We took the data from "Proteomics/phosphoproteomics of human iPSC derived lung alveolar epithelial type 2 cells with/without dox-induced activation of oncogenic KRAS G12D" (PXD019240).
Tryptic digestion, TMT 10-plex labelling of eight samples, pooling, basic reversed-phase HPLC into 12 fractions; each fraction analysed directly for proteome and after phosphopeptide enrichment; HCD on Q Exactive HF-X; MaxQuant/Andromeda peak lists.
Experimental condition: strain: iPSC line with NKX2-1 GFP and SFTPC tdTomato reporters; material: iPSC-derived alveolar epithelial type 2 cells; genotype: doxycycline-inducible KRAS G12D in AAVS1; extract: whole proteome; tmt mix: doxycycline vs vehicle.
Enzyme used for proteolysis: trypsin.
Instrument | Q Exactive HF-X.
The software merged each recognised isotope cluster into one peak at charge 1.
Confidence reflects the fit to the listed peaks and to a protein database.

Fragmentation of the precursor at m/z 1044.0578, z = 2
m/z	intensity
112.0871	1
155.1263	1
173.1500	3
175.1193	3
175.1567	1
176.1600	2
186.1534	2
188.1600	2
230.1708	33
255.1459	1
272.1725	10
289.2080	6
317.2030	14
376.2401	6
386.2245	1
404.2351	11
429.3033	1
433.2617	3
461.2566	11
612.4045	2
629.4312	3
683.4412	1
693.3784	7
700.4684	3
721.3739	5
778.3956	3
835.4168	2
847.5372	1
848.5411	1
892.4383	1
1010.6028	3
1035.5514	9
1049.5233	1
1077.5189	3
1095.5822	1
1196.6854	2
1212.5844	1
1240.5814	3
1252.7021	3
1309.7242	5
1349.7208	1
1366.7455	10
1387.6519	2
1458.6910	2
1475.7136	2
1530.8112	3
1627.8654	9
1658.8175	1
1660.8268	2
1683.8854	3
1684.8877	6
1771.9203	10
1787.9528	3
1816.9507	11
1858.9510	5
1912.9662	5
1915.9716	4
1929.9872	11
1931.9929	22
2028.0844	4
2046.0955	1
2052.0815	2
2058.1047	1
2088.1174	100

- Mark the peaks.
  175.1193 = y(1); 272.1725 = y(2); 629.4312 = y(3); 700.4684 = y(4); 847.5372 = y(5); 1010.6028 = y(6); 1252.7021 = y(9); 1309.7242 = y(10); 1366.7455 = y(11); 1683.8854 = y(14); 317.2030 = b(1); 404.2351 = b(2); 461.2566 = b(3); 721.3739 = b(5); 778.3956 = b(6); 835.4168 = b(7); 892.4383 = b(8); 1077.5189 = b(10); 1240.5814 = b(11); 1387.6519 = b(12); 1458.6910 = b(13); 255.1459 = y(2)-17; 612.4045 = y(3)-17; 683.4412 = y(4)-17; 1349.7208 = y(11)-17; 386.2245 = b(2)-18; 289.2080 = a(1); 376.2401 = a(2); 433.2617 = a(3); 693.3784 = a(5); 1049.5233 = a(10); 1212.5844 = a(11); 1035.5514 = precursor-17^2; 112.0871 = imm R-17; 230.1708 = cleaved tag

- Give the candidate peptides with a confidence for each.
    [TMT6plex]-SSGPYGGGGQYFAK[TMT6plex]PR, 99%

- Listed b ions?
  b1, b2, b3, b5, b6, b7, b8, b10, b11, b12 and b13.

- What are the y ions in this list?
  y1, y2, y3, y4, y5, y6, y9, y10, y11 and y14.